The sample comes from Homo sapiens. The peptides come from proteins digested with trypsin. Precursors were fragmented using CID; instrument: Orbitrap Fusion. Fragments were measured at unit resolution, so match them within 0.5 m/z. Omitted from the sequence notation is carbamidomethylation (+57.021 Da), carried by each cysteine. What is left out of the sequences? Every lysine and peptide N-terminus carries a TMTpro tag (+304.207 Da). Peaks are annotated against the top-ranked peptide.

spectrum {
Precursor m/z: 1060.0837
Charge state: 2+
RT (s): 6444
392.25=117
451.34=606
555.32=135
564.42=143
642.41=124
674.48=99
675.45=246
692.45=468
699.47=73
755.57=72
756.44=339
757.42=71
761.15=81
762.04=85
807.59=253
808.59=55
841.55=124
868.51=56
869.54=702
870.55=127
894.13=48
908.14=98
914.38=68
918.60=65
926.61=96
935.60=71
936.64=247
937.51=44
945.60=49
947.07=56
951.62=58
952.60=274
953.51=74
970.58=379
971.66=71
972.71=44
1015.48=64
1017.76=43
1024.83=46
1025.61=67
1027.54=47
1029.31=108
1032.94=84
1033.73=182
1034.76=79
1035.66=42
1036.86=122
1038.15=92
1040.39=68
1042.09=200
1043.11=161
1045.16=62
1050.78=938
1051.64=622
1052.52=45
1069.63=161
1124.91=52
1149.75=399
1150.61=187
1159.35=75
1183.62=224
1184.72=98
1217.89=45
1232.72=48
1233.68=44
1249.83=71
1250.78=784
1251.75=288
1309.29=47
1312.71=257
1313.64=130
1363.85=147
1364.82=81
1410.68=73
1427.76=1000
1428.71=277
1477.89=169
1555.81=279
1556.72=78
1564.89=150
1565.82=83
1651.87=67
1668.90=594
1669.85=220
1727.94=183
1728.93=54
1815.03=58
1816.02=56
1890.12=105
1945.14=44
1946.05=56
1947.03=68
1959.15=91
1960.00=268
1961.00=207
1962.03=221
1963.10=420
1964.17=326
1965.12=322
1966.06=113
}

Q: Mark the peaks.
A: y1 +K at 451.34; y2 +I at 564.42; y3 +Q at 692.45; y4 +D at 807.59; y5 +E at 936.64; y6 +N at 1050.78; y7 +V at 1149.75; y8 +T at 1250.78; y9 +I at 1363.85; y10 +N at 1477.89; y11 +S at 1564.89; y12 +Y at 1727.94; b1 +S at 392.25; b2 +Y at 555.32; b3 +S at 642.41; b4 +N at 756.44; b5 +I at 869.54; b6 +T at 970.58; b7 +V at 1069.63; b8 +N at 1183.62; b9 +E at 1312.71; b10 +D at 1427.76; b11 +Q at 1555.81; b12 +I at 1668.90; y3-H2O at 674.48; y3-NH3 at 675.45; y5-H2O at 918.60; y8-H2O at 1232.72; b6-H2O at 952.60; b10-NH3 at 1410.68; b12-NH3 at 1651.87; a5 at 841.55; b4 13C at 757.42; y4 13C at 808.59; b5 13C at 870.55; y5 13C at 937.51; b6 13C at 971.66; y7 13C at 1150.61; b8 13C at 1184.72; y8 13C at 1251.75; b9 13C at 1313.64; y9 13C at 1364.82; b10 13C at 1428.71; b11 13C at 1556.72; y11 13C at 1565.82; b12 13C at 1669.85; y12 13C at 1728.93

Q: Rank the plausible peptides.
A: SYSNITVNEDQIK
Confidence: 0.99

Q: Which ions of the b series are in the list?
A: b1, b2, b3, b4, b5, b6, b7, b8, b9, b10, b11 and b12.

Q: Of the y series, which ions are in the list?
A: y1, y2, y3, y4, y5, y6, y7, y8, y9, y10, y11 and y12.